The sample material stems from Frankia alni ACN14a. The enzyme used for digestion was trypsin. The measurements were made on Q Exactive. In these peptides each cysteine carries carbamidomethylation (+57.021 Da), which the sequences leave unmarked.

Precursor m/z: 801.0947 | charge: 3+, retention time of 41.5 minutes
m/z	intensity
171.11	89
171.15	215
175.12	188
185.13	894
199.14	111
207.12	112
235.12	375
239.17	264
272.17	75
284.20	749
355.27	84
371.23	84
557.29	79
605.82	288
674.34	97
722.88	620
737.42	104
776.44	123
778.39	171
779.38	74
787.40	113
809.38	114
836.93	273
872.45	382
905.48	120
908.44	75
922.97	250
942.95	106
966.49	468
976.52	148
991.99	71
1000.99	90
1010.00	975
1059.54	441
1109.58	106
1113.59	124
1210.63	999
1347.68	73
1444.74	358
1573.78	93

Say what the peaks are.
175.12 = y1 +R, 776.44 = y7, 905.48 = y8 +E, 976.52 = y9 +A, 1113.59 = y10 +H, 557.29 = y10 2+, 1210.63 = y11 +P, 605.82 = y11 2+, 1347.68 = y12 +H, 674.34 = y12 2+, 1444.74 = y13 +P, 722.88 = y13 2+, 1573.78 = y14 +E, 787.40 = y14 2+, 836.93 = y15 2+ +V, 872.45 = y16 2+ +A, 922.97 = y17 2+ +T, 966.49 = y18 2+ +S, 1010.00 = y19 2+ +S, 1059.54 = y20 2+ +V, 185.13 = b2 +LA, 284.20 = b3 +V, 778.39 = y14-H2O 2+, 1000.99 = y19-H2O 2+, 171.11 = internal-AV, 171.15 = internal-VV-CO, 199.14 = internal-VV, 207.12 = internal-PH-CO, 235.12 = internal-PH

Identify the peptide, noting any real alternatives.
LAVVSSTAVEPHPHAEGGFLLNR
Posterior probability: 99%